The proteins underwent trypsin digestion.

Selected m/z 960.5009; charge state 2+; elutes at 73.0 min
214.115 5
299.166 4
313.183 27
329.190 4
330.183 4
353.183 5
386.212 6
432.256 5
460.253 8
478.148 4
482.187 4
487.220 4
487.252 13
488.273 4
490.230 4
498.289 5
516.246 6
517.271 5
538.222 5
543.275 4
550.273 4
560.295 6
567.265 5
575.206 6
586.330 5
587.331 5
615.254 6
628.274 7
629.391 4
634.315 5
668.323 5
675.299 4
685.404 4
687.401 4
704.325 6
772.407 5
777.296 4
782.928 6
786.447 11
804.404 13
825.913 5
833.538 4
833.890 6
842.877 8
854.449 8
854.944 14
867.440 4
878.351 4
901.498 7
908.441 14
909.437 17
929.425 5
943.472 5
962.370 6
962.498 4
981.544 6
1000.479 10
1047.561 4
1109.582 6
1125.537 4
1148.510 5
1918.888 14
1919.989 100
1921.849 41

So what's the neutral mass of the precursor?
1918.987 Da. Working: subtract the proton mass 1.00728 from the m/z, then multiply by 2.

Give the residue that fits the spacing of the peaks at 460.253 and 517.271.
The difference is 57.018, which corresponds to glycine (G), residue mass 57.021.

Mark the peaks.
214.115 b2, 313.183 b3, 329.190 y3, 386.212 y4, 432.256 a4, 460.253 b4, 487.252 y5, 517.271 b5, 586.330 y6, 685.404 y7, 786.447 y8, 804.404 y16²⁺, 1047.561 y10, 1919.989 precursor

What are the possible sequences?
NVVFGGEGLFNTVVTGPGR (confidence 0.99)